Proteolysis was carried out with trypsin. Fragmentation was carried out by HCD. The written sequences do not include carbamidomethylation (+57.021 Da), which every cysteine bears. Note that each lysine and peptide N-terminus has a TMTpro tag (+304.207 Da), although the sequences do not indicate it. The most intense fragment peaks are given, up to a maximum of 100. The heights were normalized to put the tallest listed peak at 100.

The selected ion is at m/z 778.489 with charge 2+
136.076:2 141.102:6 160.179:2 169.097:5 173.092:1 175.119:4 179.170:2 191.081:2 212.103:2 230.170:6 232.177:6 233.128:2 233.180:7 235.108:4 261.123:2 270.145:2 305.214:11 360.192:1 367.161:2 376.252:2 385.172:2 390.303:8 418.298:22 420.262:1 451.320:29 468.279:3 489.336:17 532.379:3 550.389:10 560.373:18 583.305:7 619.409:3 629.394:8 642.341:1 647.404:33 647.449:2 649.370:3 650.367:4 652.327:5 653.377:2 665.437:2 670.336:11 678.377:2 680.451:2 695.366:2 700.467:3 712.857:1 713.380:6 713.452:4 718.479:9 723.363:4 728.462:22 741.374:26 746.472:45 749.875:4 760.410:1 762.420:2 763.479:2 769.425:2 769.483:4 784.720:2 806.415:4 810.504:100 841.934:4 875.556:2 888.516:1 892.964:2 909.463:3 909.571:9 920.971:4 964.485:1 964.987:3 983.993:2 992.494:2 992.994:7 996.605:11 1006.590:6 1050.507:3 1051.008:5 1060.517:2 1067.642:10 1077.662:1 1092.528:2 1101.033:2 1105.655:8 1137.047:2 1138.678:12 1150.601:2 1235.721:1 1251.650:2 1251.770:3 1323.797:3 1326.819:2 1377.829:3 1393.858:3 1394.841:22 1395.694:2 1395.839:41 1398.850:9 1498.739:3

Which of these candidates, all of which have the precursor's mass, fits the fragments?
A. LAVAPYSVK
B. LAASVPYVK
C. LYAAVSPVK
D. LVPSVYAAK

Answer B: LAASVPYVK.

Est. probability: 0.99
Labelled peaks:
ion	m/z
y1	451.320
y2	550.389
y3	713.452
y4	810.504
y5	909.571
y6	996.605
y7	1067.642
y8	1138.678
b1	418.298
b2	489.336
b3	560.373
b4	647.404
b5	746.472
b7	1006.590
b8	1105.655
b4-18	629.394
b5-18	728.462
a1	390.303
a3	532.379
a4	619.409
a5	718.479
a8	1077.662
precursor-18^2	769.483
int PY-28	233.128
int PY	261.123
int VPY	360.192
immonium Y	136.076
tag ion	305.214